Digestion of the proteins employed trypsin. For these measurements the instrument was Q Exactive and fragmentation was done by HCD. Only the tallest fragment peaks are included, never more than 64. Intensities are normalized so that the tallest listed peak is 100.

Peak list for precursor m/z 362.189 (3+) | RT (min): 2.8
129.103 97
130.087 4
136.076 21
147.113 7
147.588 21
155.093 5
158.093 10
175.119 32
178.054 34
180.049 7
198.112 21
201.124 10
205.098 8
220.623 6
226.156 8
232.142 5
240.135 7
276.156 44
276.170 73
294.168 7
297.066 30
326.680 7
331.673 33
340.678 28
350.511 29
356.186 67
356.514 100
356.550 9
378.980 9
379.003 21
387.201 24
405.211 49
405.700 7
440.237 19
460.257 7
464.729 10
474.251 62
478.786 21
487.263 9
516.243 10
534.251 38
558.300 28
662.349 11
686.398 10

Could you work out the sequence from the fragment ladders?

Neutral precursor mass: 1083.545 Da, from m/z 362.189 at charge 3+.

The y series is read from the C-terminus and starts from water plus a proton (19.018):
y1 175.119: +156.101 = R
y2 276.170: +101.051 = T
y3 405.211: +129.041 = E
y4 534.251: +129.040 = E
y5 662.349: +128.098 = K
End of the y ladder to MH+: 422.20 = residues left unassigned

From these steps alone: [422.20 Da]KEETR.

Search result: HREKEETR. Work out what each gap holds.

- HRE: calculated 422.203, observed 422.20
Whole peptide: calculated 1083.542 Da, measured 1083.545.

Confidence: confident
Fragment annotation:
147.588	b2^2+
158.093	y1-NH3
175.119	y1
276.156	b4^2+
276.170	y2
294.168	b2
340.678	b5^2+
356.186	p-H2O^3+
356.514	p-NH3^3+
387.201	y3-H2O
405.211	y3
474.251	y7^2+
516.243	y4-H2O
534.251	y4
662.349	y5